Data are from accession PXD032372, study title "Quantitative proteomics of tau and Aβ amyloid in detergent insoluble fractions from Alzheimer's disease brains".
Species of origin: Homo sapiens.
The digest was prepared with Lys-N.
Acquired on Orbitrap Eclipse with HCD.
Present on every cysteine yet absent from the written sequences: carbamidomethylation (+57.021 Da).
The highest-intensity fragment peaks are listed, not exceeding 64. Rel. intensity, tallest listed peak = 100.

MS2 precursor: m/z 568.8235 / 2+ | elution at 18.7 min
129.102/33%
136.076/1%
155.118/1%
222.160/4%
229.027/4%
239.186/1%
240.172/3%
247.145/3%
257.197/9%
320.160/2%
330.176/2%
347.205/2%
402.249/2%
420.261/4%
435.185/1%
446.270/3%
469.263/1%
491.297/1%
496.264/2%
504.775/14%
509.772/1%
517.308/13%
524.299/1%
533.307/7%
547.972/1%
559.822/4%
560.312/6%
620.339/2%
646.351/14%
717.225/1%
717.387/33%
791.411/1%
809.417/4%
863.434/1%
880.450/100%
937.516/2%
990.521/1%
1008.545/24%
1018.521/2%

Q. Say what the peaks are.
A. [(347.205, "y3"), (446.270, "y4"), (517.308, "y5"), (646.351, "y6"), (717.387, "y7"), (880.450, "y8"), (1008.545, "y9"), (504.775, "y9^2"), (257.197, "b2"), (420.261, "b3"), (491.297, "b4"), (620.339, "b5"), (524.299, "b9^2"), (330.176, "y3-NH3"), (496.264, "y9-NH3^2"), (239.186, "b2-H2O"), (240.172, "b2-NH3"), (402.249, "b3-H2O"), (559.822, "prec-H2O^2"), (560.312, "prec-NH3^2"), (435.185, "YAEA internal"), (136.076, "Y immonium")]

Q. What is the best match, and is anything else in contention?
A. KKYAEAVTRA [0.99]

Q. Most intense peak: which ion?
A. The m/z 880.450 peak is y8, meaning the last 8 residues (YAEAVTRA), charge 1+.

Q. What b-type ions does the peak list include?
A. b2, b3, b4, b5 and b9.

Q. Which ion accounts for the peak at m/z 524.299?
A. The ion at m/z 524.299 is b9^2, corresponding to the first 9 residues (KKYAEAVTR), charge 2+.

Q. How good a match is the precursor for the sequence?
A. Since the calculated m/z is 568.8248, the error works out to -2.2 ppm.